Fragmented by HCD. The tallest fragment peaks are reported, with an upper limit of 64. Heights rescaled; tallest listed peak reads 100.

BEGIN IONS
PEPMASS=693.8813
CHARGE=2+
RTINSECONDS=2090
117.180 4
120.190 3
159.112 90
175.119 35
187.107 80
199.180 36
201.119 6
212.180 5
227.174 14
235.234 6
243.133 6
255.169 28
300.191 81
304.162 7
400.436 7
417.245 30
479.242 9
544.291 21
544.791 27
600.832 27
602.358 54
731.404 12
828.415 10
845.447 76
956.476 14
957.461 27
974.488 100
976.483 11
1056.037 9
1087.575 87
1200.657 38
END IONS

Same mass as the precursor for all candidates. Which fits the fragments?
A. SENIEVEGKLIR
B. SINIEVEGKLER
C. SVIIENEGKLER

Answer: C
Matched b and y ions stand at 1 for A, 5 for B and 13 for C.

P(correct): 0.99
Identified fragments: y8 = 974.49, a2 = 159.11, y9 = 1087.58, b3 = 300.19, b2 = 187.11, y7 = 845.45, y5 = 602.36, y10 = 1200.66, int II-CO = 199.18, y1 = 175.12, y3 = 417.25, y8-NH3 = 957.46, y10²⁺ = 600.83, y9²⁺+i = 544.79, y9²⁺ = 544.29, int II = 227.17, y8-H2O = 956.48, y6 = 731.40, y7-NH3 = 828.42, y2 = 304.16, int IE = 243.13